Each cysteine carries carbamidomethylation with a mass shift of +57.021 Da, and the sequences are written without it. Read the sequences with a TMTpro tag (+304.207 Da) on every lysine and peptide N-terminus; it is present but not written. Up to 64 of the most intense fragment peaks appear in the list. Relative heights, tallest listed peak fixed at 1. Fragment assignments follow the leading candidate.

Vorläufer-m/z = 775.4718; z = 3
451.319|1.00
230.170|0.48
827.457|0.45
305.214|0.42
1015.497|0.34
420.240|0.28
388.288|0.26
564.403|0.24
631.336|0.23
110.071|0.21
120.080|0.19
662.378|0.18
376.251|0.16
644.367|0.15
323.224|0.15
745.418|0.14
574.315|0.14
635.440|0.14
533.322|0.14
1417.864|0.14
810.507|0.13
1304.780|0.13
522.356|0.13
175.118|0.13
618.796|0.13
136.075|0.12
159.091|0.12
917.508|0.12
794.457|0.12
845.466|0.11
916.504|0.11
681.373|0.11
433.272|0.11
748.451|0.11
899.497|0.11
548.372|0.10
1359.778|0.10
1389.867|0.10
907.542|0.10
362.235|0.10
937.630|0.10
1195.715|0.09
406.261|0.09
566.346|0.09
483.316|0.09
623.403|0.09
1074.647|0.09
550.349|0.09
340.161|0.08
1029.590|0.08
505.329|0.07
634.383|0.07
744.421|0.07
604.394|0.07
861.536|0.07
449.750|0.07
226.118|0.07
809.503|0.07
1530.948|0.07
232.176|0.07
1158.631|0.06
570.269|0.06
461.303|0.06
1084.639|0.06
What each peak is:
y1: 451.32
y2: 566.35
y3: 681.37
y4: 794.46
y5: 907.54
y9: 1359.78
b1: 420.24
b2: 533.32
b3^2: 483.32
b6: 1304.78
b7: 1417.86
b8: 1530.95
a2: 505.33
a3: 937.63
a7: 1389.87
internal PQN: 340.16
tag ion: 305.21
Candidate: DLKPQNLLIDDK
Probability: 0.99
Modified residues: only the fixed ones | Calculated monoisotopic mass: 2323.3933 Da | Explained intensity: 33% | Bonds covered: 9 of 11 | Precursor neutral mass: 2323.394 Da | Stretches of unproven order: P4-N6
Another precursor seems to contribute: GPDGLTALEATDNQAIK, 3+, precursor 774.76. Ions: y2 564.40, b3 574.32, b4 631.34, y3 635.44, b5 744.42, b6 845.47, b7 916.50, b8 1029.59, b9 1158.63

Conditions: Sample source (organism): Mus musculus. The sample: material: chondrocytes; extract: total protein (unenriched); fraction: 10. Proteolysis was carried out with trypsin. Data were collected on Orbitrap Fusion Lumos.